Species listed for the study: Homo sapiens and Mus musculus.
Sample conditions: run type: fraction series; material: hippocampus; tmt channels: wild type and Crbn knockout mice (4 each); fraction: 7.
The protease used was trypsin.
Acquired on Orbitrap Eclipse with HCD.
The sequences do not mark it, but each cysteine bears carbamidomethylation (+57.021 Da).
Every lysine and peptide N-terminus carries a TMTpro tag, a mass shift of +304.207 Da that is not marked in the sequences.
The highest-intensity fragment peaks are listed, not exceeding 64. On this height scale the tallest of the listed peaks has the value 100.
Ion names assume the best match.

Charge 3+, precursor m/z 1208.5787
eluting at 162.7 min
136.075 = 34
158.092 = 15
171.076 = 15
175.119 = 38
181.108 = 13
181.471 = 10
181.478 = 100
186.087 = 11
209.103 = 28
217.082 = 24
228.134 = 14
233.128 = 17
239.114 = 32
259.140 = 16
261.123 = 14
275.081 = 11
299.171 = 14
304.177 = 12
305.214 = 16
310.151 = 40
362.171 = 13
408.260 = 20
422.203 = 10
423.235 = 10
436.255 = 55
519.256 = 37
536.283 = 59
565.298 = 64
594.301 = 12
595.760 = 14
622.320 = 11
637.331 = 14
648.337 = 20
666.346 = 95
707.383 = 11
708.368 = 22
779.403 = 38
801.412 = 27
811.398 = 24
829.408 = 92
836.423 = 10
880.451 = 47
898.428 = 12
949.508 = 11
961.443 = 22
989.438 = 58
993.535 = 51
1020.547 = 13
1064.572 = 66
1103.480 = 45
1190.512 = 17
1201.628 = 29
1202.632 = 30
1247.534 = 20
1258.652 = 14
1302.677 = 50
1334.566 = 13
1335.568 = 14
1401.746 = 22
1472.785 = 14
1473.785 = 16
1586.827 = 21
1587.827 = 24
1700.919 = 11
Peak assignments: 136.075 -> imm Y | 158.092 -> y_1-NH3+ | 175.119 -> y_1+ | 181.108 -> int. HA-CO | 186.087 -> int. NA | 209.103 -> int. HA | 217.082 -> int. TD | 228.134 -> int. IN | 233.128 -> int. PY-CO | 239.114 -> int. TH | 259.140 -> y_2-NH3+ | 261.123 -> int. PY | 275.081 -> int. CN | 299.171 -> int. INA | 305.214 -> intact tag | 310.151 -> int. THA | 362.171 -> int. TPY | 408.260 -> a_1+ | 422.203 -> y_3-NH3+ | 423.235 -> int. THAL | 436.255 -> b_1+ | 519.256 -> y_4-NH3+ | 536.283 -> y_4+ | 565.298 -> b_2+ | 637.331 -> y_5+ | 648.337 -> b_3-H2O+ | 666.346 -> b_3+ | 708.368 -> y_6+ | 779.403 -> y_7+ | 801.412 -> a_4+ | 811.398 -> b_4-H2O+ | 829.408 -> b_4+ | 880.451 -> y_8+ | 961.443 -> a_5+ | 989.438 -> b_5+ | 993.535 -> y_9+ | 1064.572 -> y_10+ | 1103.480 -> b_6+ | 1190.512 -> b_7+ | 1201.628 -> y_11+ | 1202.632 -> y_11+ iso1 | 1247.534 -> b_8+ | 1302.677 -> y_12+ | 1334.566 -> b_9+ | 1335.568 -> b_9+ iso1 | 1401.746 -> y_13+ | 1472.785 -> y_14+ | 1473.785 -> y_14+ iso1 | 1586.827 -> y_15+ | 1587.827 -> y_15+ iso1
Best match: METYCNSGSTDTSSVINAVTHALTAATPYTR (confidence 0.99)
Modified residues: only the fixed ones
Molecular formula: C146[13C]7H244N40[15N]2O55S2
Matched intensity: 85%
Cleavages seen: 22 of 30
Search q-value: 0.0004
Species: Mus musculus
Measured neutral mass: 3622.714 Da
Order not shown by the fragments: T10-I16, P28-T30